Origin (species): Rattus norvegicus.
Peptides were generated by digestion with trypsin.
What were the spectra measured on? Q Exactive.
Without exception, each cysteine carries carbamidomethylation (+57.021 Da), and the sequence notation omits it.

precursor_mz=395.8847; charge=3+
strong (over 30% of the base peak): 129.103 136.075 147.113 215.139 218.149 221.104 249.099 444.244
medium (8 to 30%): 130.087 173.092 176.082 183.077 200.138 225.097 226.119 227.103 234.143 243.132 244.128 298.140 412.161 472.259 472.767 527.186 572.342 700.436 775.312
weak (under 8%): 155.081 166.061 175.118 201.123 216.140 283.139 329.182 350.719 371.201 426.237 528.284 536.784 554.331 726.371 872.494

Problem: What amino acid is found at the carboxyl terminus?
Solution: Lysine (K).

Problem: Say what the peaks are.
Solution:
y(1) +K	147.113
y(2) +A	218.149
y(4) +PE	444.244
y(5) +K	572.342
y(6) +K	700.436
y(6) 2+	350.719
y(8) +GD	872.494
y(9) 2+ +A	472.259
y(10) 2+ +E	536.784
b(2) +LE	243.132
y(1)-H2O	129.103
y(1)-NH3	130.087
y(2)-H2O	200.138
y(2)-NH3	201.123
y(3)-H2O	329.182
y(4)-H2O	426.237
y(5)-H2O	554.331
a(2)	215.139
internal PE	227.103
internal DK	244.128
internal PEA	298.140

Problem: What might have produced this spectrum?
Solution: LEAGDKKPEAK
Probability correct: 0.90

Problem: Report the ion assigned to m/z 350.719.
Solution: The identity of the m/z 350.719 peak is y(6) 2+: the last 6 residues (KKPEAK), charge 2+.